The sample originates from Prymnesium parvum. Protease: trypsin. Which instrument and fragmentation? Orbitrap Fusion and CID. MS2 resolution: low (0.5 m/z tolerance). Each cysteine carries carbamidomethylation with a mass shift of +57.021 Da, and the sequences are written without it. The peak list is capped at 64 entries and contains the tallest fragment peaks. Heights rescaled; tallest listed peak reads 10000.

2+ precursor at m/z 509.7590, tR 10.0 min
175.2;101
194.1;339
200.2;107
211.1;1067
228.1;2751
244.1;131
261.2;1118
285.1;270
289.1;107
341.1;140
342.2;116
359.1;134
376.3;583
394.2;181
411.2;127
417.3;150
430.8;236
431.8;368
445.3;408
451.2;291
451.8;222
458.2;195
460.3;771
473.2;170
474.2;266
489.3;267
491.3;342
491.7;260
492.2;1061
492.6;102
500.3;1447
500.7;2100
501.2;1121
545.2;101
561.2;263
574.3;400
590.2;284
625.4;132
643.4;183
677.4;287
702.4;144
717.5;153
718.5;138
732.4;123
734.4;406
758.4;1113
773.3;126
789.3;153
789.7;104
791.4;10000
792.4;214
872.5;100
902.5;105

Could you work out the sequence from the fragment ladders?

Neutral mass 1017.503 Da (precursor m/z 509.7590, 2+).

The y ladder begins at 19.018 (water plus a proton) and is read from the C-terminus:
y2 261.2: +242.2 = tentatively E + L/I, or K/Q + N, order unknown
y3 376.3: +115.1 = D
y4 489.3: +113.0 = L/I
y5 590.2: +100.9 = T
y6 677.4: +87.2 = S
y7 734.4: +57.0 = G
y8 791.4: +57.0 = G
Last y -> MH+ (whole peptide): 227.1 = tentatively A + R, or K/Q + V, or L/I + N, order unknown

b series, N-terminal end first, starting from the mass of a proton (1.007):
b2 228.1: +227.1 = tentatively A + R, or K/Q + V, or L/I + N, order unknown
b3 285.1: +57.0 = G
b(n) 758.4: +473.3 = residues not identified by this step
Last b -> MH+ - H2O (whole peptide): 242.1 = tentatively E + L/I, or K/Q + N, order unknown

Partial sequence: [227.1]GGSTLD[242.2]. Read L as L or I.

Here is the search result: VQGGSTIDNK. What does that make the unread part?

VQ accounts for the 227.1 gap (calc. 227.127).
NK accounts for the 242.2 gap (calc. 242.138).
Total: 1017.509 Da calculated, 1017.503 Da from the precursor.

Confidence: 0.99
What each peak is:
261.2: y2
376.3: y3
489.3: y4
590.2: y5
677.4: y6
734.4: y7
791.4: y8
460.3: y9++
228.1: b2
285.1: b3
758.4: b8
211.1: b2-NH3
500.7: prec-H2O++
792.4: y8 iso1